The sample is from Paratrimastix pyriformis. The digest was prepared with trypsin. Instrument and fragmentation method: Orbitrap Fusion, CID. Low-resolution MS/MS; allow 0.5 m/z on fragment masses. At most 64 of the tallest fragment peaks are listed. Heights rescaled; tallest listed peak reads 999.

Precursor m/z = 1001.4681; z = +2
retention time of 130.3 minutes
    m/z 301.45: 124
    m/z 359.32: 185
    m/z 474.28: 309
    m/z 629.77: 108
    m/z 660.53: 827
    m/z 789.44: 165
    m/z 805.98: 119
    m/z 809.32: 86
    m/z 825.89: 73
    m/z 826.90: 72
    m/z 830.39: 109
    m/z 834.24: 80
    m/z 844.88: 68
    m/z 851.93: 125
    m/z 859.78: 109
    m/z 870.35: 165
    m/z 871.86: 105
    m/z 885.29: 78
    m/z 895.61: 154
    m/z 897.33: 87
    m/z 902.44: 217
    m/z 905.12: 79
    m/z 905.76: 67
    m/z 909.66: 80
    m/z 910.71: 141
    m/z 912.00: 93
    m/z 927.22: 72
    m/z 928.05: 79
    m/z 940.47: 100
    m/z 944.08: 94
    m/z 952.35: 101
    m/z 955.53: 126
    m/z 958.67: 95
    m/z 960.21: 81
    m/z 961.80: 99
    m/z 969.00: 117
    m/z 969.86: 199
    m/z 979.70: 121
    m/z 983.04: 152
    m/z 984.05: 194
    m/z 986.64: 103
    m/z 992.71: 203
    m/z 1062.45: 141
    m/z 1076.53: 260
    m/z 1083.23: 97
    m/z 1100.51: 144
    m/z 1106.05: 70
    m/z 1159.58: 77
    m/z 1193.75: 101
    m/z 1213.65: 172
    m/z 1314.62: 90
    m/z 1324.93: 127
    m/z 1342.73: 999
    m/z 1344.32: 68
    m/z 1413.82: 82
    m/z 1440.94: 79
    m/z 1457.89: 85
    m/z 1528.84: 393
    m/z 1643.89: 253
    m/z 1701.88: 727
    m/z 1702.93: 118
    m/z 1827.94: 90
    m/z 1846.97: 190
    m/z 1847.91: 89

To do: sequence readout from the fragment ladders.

The neutral mass of the precursor (m/z 1001.4681, 2+) is 2000.922 Da.

y fragments, read from the C-terminus, starting with one water and one proton (19.018):
y(n) 359.32: +340.30 = residues not identified by this step
y(n) 474.28: +114.96 = D
y(n) 809.32: +335.04 = residues not identified by this step
y(n) 940.47: +131.15 = M
y(n) 1100.51: +160.04 = C(+57.02)
y(n) 1213.65: +113.14 = L/I
y(n) 1342.73: +129.08 = E
y(n) 1457.89: +115.16 = D
y(n) 1701.88: +243.99 = tentatively D + E, or F + P, or L/I + M, or M(+15.99) + P, order unknown
From the final y ion to the whole peptide (MH+): 300.05 = A with the terminal +229.16

b ladder (N-terminus first), start = proton (1.007):
b1 301.45: +300.44 = A with the terminal +229.16
b(n) 660.53: +359.08 = residues not identified by this step
b(n) 789.44: +128.91 = E
b(n) 902.44: +113.00 = L/I
b(n) 1062.45: +160.01 = C(+57.02)
b(n) 1193.75: +131.30 = M
b(n) 1413.82: +220.07 = tentatively G + Y, order unknown
b(n) 1528.84: +115.02 = D
b(n) 1643.89: +115.05 = D
b(n) 1827.94: +184.05 = tentatively A + L/I, or P + S, order unknown
End of the b ladder to MH+ - H2O: 155.98 = R

The steps fix [TMT6plex]-A[243.99]DELC[Carbamidomethyl]M[220.07]DD[184.05]R, where a mass stands for residues that they leave open. Each L may be isoleucine.

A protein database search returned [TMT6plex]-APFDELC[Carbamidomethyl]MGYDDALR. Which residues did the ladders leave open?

Gap 243.99 -> PF (244.121)
Gap 220.07 -> GY (220.085)
Gap 184.05 -> AL (184.121)
The whole peptide comes to 2000.917 Da, against 2000.922 measured.

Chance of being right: 99%
Peaks accounted for: b1+ (301.45); y3+ (359.32); y4+ (474.28); b4+ (660.53); b5+ (789.44); y7+ (809.32); b6+ (902.44); y8+ (940.47); p-H2O++ (992.71); b7+ (1062.45); y9+ (1100.51); b8+ (1193.75); y10+ (1213.65); y11+ (1342.73); b10+ (1413.82); y12+ (1457.89); b11+ (1528.84); b12+ (1643.89); y14+ (1701.88); y14+ iso1 (1702.93); b14+ (1827.94)